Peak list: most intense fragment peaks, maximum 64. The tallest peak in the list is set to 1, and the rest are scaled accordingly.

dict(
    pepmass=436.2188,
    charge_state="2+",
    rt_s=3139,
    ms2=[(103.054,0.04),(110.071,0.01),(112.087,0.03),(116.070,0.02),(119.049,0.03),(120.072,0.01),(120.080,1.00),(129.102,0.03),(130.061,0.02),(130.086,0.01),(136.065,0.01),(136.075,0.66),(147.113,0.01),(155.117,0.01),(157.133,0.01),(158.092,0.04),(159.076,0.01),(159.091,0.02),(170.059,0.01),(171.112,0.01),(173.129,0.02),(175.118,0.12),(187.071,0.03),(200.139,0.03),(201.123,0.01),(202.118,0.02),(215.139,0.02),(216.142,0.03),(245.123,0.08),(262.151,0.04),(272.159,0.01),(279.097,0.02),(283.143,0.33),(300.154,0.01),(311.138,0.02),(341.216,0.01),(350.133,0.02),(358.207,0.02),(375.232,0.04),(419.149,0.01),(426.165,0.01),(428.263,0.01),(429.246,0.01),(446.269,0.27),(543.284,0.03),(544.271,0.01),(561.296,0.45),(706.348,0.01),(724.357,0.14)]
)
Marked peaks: 175.118 y1, 262.151 y2, 446.269 y4, 561.296 y5, 724.357 y6, 311.138 b2, 426.165 b3, 158.092 y1-NH3, 245.123 y2-NH3, 428.263 y4-H2O, 429.246 y4-NH3, 543.284 y5-H2O, 544.271 y5-NH3, 706.348 y6-H2O, 283.143 a2, 159.076 int(AS), 272.159 int(LAS), 279.097 int(YD), 300.154 int(DLA), 112.087 R-NH3 immonium, 120.080 F immonium, 136.075 Y immonium
Possible identities:
1. FYDLASR, probability 0.80
2. FYDALSR, probability 0.15
These differ by one swap of neighbours.
Observed mass: 870.423 Da

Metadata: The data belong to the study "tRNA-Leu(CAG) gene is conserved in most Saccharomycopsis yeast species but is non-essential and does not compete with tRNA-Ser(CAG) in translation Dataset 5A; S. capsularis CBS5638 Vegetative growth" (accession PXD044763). Sample origin: Saccharomycopsis capsularis. Recorded for this sample: strain: CBS5638; material: cells; time: 3 days (vegetative growth); medium: YPD agar. The proteins had been digested by trypsin. The fragmentation method was HCD, and the measurements were made on Q Exactive.